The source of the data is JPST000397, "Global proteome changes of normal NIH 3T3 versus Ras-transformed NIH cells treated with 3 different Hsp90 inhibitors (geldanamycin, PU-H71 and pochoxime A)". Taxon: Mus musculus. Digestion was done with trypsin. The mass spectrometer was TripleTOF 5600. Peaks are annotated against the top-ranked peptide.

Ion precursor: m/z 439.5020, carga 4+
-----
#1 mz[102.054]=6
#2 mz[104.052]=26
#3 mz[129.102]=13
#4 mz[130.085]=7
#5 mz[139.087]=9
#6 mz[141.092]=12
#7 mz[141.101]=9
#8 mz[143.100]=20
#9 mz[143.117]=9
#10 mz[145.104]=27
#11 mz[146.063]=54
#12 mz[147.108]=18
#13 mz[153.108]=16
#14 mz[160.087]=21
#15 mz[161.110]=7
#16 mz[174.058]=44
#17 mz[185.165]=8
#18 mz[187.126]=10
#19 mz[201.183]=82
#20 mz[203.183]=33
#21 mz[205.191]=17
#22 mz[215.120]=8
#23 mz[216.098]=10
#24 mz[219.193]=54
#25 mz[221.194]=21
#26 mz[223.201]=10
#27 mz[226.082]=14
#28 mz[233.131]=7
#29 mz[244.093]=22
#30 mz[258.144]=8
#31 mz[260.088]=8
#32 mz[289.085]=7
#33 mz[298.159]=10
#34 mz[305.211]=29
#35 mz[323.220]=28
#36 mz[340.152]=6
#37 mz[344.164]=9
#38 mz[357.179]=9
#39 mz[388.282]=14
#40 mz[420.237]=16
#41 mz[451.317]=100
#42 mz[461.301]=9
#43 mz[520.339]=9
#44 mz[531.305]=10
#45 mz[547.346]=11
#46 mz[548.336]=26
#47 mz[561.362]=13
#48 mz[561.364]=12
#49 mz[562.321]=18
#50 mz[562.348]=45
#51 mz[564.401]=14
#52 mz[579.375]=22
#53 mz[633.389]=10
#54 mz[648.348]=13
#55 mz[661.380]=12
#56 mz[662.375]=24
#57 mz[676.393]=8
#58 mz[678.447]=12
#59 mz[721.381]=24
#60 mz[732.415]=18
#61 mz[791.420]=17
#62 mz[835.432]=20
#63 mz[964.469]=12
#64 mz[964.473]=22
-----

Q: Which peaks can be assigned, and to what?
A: 102.054: Imm-E, 104.052: Imm-M, 146.063: a1, 174.058: b1, 289.085: b2, 305.211: tag ion, 357.179: internal NEL, 451.317: y1, 561.364: y2-H2O, 562.348: y2-NH3, 579.375: y2, 662.375: internal DK[+304.2054]N, 676.393: internal K[+304.2054]NE, 678.447: y3, 721.381: b3, 791.420: internal DK[+304.2054]NE, 835.432: b4, 964.473: b5

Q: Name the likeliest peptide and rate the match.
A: [+42.0106]-MDK[+304.2054]NELVQK[+304.2054] (confidence 99%)

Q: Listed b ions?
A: b1, b2, b3, b4 and b5.

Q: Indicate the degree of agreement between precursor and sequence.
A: Theoretical m/z 439.5037; mass error -3.9 ppm.